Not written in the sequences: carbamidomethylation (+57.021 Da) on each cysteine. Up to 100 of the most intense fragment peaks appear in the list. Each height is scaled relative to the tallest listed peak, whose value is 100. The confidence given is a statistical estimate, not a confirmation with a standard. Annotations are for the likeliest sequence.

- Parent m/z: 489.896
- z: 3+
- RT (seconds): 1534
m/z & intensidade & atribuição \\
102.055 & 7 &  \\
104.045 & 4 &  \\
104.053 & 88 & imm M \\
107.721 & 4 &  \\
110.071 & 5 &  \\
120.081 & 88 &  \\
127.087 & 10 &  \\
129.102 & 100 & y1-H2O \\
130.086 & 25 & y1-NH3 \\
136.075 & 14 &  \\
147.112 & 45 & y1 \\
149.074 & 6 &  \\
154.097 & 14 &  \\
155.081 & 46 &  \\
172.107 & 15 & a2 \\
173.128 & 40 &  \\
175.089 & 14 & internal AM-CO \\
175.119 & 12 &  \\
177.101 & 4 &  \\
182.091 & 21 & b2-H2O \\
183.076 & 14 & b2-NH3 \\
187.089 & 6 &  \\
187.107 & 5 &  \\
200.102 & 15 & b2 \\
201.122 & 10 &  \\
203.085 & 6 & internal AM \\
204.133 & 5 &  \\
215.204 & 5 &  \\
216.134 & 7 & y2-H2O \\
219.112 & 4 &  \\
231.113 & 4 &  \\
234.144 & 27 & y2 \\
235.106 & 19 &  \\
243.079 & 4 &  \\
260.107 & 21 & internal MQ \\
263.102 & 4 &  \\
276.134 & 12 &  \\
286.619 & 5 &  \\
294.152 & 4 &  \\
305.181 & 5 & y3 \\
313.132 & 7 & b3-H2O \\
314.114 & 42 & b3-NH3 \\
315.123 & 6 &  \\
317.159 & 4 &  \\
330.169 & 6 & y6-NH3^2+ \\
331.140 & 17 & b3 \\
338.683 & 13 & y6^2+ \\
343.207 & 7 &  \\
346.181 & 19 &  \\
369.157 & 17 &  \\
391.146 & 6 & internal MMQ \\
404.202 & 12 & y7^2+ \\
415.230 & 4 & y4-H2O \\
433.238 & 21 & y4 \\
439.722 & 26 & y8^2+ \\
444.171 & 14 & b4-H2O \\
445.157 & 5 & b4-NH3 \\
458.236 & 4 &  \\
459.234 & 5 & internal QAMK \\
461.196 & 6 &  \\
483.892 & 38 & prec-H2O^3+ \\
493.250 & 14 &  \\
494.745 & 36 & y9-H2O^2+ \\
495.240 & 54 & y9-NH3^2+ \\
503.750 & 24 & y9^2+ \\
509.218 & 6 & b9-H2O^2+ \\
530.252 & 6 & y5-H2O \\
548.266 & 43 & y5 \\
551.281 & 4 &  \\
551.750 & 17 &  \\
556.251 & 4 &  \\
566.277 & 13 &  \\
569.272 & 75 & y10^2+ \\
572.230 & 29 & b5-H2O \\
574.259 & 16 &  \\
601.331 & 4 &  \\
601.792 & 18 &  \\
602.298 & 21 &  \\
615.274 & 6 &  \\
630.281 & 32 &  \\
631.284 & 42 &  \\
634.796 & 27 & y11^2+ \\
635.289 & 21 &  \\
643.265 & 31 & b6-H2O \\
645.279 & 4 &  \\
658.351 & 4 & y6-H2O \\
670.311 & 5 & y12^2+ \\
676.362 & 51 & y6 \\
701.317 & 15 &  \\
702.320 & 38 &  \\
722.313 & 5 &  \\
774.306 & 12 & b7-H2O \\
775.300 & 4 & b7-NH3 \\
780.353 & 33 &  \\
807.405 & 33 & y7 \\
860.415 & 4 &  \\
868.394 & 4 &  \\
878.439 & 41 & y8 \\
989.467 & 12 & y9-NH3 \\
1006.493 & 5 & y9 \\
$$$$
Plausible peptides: {"QAMMQAMKDQASK": 0.99}
Calculated monoisotopic mass: 1466.6680 Da | Share of listed intensity explained: 61% | Precursor neutral mass: 1466.666 Da | Stretches of unproven order: none

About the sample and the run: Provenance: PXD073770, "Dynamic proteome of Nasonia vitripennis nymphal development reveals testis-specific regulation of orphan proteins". The sample originates from Nasonia vitripennis. Cleaved with trypsin. MS instrument: Q Exactive HF.